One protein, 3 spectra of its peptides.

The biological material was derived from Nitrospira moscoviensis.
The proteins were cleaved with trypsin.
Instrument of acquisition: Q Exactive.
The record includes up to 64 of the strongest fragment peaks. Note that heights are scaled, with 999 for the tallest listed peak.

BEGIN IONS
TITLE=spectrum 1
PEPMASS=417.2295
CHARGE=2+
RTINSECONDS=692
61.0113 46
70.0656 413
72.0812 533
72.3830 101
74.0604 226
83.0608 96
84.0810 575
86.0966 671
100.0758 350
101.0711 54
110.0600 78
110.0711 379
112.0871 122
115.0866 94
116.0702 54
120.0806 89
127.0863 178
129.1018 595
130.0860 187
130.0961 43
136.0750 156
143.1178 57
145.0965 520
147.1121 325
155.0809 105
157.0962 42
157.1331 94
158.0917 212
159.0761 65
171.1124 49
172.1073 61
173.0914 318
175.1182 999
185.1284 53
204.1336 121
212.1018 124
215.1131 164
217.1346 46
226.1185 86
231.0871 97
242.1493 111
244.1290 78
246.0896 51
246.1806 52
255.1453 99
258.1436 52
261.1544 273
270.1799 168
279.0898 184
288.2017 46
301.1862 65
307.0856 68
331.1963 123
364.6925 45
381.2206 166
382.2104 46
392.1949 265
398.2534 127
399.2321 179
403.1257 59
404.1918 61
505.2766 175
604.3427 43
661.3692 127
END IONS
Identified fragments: 72.08 = imm. V, 74.06 = imm. T, 84.08 = imm. K-17, 86.10 = imm. L/I, 129.10 = y(1)-18, 130.09 = y(1)-17, 145.10 = a(2), 147.11 = y(1), 155.08 = b(2)-18, 173.09 = b(2), 212.10 = b(3)-18, 244.13 = y(2)-17, 258.14 = int TGV, 261.15 = y(2), 270.18 = int GVI, 392.19 = y(3), 505.28 = y(4), 604.34 = y(5), 661.37 = y(6)
Assignment: ATGVIMNK (confidence 99%)

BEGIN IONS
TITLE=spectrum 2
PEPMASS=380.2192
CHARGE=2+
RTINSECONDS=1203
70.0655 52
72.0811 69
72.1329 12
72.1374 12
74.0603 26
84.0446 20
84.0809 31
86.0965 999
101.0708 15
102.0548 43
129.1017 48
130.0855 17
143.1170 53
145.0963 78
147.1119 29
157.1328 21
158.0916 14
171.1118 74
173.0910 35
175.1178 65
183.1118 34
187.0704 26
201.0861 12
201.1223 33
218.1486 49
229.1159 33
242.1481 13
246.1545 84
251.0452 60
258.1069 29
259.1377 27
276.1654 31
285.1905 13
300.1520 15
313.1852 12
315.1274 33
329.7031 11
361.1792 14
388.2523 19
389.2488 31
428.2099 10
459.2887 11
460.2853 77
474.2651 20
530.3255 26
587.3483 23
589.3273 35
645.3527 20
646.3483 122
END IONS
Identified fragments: 74.06 = imm. T, 84.04 = imm. E-18, 86.10 = imm. L/I, 102.05 = imm. E, 143.12 = a(2), 158.09 = y(1)-17, 171.11 = b(2), 173.09 = int EA-28, 175.12 = y(1), 187.07 = int GE, 201.09 = int EA, 258.11 = int GEA, 259.14 = y(2)-17, 276.17 = y(2), 300.15 = b(3), 389.25 = y(3), 460.29 = y(4), 589.33 = y(5), 646.35 = y(6)
Assignment: LGEALTR (confidence 99%)

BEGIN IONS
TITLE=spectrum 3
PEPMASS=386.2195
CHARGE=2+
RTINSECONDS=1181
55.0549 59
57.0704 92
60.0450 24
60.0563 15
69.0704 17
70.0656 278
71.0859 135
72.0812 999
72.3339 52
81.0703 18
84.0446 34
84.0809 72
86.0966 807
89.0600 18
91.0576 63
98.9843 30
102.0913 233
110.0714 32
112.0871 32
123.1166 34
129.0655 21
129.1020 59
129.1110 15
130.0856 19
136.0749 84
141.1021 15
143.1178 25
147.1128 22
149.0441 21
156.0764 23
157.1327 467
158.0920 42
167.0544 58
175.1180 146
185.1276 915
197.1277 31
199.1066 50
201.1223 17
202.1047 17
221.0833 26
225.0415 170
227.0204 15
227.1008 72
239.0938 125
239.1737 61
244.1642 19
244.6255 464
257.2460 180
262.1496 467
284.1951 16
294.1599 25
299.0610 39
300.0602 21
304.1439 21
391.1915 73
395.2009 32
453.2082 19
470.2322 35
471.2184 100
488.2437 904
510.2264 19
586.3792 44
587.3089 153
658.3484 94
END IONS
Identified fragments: 60.05 = imm. S, 70.07 = imm. P, 72.08 = imm. V, 84.04 = imm. E-18, 86.10 = imm. L/I, 112.09 = imm. R-17, 157.13 = a(2), 158.09 = y(1)-17, 175.12 = y(1), 185.13 = b(2), 197.13 = int VP, 199.11 = int PE-28, 227.10 = int PE, 244.63 = y(4)(2+), 262.15 = y(2), 284.20 = b(3), 294.16 = y(5)(2+), 391.19 = y(3), 470.23 = y(4)-18, 471.22 = y(4)-17, 488.24 = y(4), 587.31 = y(5), 658.35 = y(6)
Assignment: LAVPESR (confidence 99%)

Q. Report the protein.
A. Glutamyl-tRNA reductase (hemA, A0A0K2GC53).

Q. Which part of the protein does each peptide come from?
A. LAVPESR (21-27), LGEALTR (28-34), ATGVIMNK (134-141).

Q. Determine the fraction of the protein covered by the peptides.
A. A total of 22 of 460 residues (5%).